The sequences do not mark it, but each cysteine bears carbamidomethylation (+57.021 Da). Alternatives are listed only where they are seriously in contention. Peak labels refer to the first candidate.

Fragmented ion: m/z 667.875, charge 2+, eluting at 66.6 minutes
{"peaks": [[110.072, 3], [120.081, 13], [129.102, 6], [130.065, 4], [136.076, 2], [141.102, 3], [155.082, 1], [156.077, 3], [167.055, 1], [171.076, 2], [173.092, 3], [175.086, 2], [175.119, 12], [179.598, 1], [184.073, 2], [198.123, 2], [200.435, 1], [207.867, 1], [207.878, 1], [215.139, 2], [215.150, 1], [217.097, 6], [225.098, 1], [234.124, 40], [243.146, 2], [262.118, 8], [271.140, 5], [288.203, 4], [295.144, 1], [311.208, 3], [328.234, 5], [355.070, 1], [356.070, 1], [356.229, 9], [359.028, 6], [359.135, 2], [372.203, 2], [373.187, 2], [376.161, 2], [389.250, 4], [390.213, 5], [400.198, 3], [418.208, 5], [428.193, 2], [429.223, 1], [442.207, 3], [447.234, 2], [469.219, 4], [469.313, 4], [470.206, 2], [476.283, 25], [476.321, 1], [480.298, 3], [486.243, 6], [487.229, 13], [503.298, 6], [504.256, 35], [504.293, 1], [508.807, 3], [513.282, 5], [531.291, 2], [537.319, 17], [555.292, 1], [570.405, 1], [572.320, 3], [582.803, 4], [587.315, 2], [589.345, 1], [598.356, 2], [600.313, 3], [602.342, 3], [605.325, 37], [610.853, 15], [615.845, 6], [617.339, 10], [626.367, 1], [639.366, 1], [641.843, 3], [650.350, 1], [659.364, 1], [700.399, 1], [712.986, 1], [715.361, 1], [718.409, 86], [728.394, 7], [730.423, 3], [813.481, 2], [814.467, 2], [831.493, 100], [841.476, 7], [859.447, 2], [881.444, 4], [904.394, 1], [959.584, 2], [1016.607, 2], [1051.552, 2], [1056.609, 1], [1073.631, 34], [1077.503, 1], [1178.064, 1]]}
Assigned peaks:
831.493,y7
718.409,y6
234.124,a2
605.325,y5
504.256,b3
1073.631,y8
476.283,y4
537.319,y8(2+)
610.853,y9(2+)
120.081,immonium F
487.229,b3-NH3
175.119,y1
617.339,b4
356.229,int(K[GG]I)
262.118,b2
503.298,int(FK[GG]I)
486.243,b3-H2O
390.213,int(FK[GG])
328.234,int(K[GG]I-CO)
389.250,y3
288.203,y2
469.313,int(K[GG]II)
600.313,b4-NH3
602.342,y9-NH3(2+)
730.423,b5
587.315,y5-H2O
813.481,y7-H2O
215.139,int(TL)
814.467,y7-NH3
598.356,int(K[GG]IIE)
700.399,y6-H2O
589.345,a4
659.364,prec-NH3(2+)
1056.609,y8-NH3
Best hit: NFK[GG]IIESTLR (99%)
Theoretical neutral mass: 1333.7354 Da
Bonds covered: 9 of 9
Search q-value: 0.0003
Species: Phaffia rhodozyma
Observed mass: 1333.735 Da
Order taken from the database: none

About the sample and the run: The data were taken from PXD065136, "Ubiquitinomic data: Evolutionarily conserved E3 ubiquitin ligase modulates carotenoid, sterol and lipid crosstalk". Origin (species): Phaffia rhodozyma. Recorded for this sample: strain: CBS 6938; material: cells; time: 12 h culture; extract: K-ε-GG ubiquitin remnant peptide enrichment. The digest was prepared with trypsin. Acquired on Q Exactive HF-X with HCD.